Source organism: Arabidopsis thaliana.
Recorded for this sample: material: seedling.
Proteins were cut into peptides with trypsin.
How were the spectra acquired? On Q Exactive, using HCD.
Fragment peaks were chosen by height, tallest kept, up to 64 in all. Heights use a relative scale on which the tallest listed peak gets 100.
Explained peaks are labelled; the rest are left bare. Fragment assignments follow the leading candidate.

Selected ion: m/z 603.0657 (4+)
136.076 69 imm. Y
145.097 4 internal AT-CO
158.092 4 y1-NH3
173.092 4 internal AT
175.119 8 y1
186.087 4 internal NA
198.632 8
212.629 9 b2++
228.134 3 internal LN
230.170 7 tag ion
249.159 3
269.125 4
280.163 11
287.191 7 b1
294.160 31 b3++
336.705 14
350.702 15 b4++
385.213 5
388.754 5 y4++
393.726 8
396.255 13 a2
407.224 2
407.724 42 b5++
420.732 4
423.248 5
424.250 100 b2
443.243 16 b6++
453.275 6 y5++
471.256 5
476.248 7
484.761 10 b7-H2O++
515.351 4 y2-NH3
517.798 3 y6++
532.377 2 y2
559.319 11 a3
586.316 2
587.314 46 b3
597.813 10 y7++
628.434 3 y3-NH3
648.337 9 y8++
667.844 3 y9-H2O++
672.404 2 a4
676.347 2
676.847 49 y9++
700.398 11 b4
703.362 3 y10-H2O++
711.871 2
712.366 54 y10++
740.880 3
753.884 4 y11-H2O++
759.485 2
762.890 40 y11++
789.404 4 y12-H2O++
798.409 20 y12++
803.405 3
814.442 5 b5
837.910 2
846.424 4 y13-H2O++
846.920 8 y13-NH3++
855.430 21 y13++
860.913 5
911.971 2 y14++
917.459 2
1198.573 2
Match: (tmt)-GHYLNATAGTC(cam)EEMIK(tmt)R, probability 50%; else (tmt)-GHYLNATAGTC(cam)EEMLK(tmt)R, probability 50%
Measured neutral mass: 2408.234 Da